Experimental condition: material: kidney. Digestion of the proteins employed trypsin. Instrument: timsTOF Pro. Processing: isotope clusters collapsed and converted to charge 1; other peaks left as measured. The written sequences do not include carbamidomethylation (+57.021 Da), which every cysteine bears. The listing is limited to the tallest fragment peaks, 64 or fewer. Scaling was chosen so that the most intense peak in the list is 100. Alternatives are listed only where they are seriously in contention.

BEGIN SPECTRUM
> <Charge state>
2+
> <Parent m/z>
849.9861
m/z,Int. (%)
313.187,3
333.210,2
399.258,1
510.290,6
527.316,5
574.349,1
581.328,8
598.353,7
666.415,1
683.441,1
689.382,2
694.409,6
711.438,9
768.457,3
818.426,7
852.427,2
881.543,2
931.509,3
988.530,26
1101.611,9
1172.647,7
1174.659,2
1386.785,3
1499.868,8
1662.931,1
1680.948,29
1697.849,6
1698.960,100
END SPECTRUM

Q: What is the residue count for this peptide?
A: It has 15 residues.

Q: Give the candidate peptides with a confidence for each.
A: QALK[+86.0368]AIGLEDQIVSK (confidence 0.90)

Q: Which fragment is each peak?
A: y3 (333.21); y5 (574.35); y6 (689.38); y7 (818.43); y8 (931.51); y9 (988.53); y10 (1101.61); y11 (1172.65); y12 (1386.79); y13 (1499.87); b3 (313.19); b4 (527.32); b5 (598.35); b6 (711.44); b7 (768.46); b8 (881.54); b4-NH3 (510.29); b5-NH3 (581.33); b6-NH3 (694.41); a6 (683.44); parent (1698.96); ALK[+86.0368] internal (399.26)